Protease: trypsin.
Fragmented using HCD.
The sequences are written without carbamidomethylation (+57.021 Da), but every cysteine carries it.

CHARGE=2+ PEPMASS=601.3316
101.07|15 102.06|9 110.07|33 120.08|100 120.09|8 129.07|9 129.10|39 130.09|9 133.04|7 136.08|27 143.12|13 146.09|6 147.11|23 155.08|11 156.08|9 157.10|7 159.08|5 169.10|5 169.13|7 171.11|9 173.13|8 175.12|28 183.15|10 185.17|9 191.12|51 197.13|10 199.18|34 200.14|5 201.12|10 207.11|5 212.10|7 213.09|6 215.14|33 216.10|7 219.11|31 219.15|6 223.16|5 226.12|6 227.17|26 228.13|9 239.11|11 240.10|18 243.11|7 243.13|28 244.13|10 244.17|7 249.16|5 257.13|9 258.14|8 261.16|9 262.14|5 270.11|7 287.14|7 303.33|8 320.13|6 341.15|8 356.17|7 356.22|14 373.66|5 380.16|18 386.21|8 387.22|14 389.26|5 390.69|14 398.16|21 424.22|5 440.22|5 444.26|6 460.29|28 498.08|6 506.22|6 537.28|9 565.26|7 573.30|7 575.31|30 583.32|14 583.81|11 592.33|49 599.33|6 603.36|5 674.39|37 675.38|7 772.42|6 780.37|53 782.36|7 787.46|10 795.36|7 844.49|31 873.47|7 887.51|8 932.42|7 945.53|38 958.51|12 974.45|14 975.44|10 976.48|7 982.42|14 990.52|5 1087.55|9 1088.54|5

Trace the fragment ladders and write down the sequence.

With a charge of 2+, the precursor at m/z 601.3316 amounts to 1200.649 Da as a neutral molecule.

We read the y series from the C-terminus, starting from water plus a proton (19.018):
y1 175.12: +156.10 = R
y3 389.26: +214.14 = possibly L/I + T (order not shown)
y4 460.29: +71.03 = A
y5 575.31: +115.02 = D
y6 674.39: +99.08 = V
y7 787.46: +113.07 = L/I
y8 844.49: +57.03 = G
y9 945.53: +101.04 = T
From the last y ion to the intact peptide (MH+): 256.13 = a gap consistent with Q + Q

From these steps alone: [256.13 Da]TGLVDA[214.14 Da]R. Any L could be I.

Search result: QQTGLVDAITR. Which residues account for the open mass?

256.13: QQ, 256.117 by calculation
214.14: IT, 214.132 by calculation
Whole peptide: calculated 1200.646 Da, measured 1200.649.

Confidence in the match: 99%
Labelled peaks:
| m/z | ion |
|---|---|
| 175.12 | y1 |
| 389.26 | y3 |
| 460.29 | y4 |
| 575.31 | y5 |
| 674.39 | y6 |
| 787.46 | y7 |
| 844.49 | y8 |
| 945.53 | y9 |
| 257.13 | b2 |
| 239.11 | b2-H2O |
| 240.10 | b2-NH3 |
| 341.15 | b3-NH3 |
| 398.16 | b4-NH3 |
| 101.07 | a1 |
| 592.33 | precursor-H2O^2 |
| 287.14 | internal-QTG |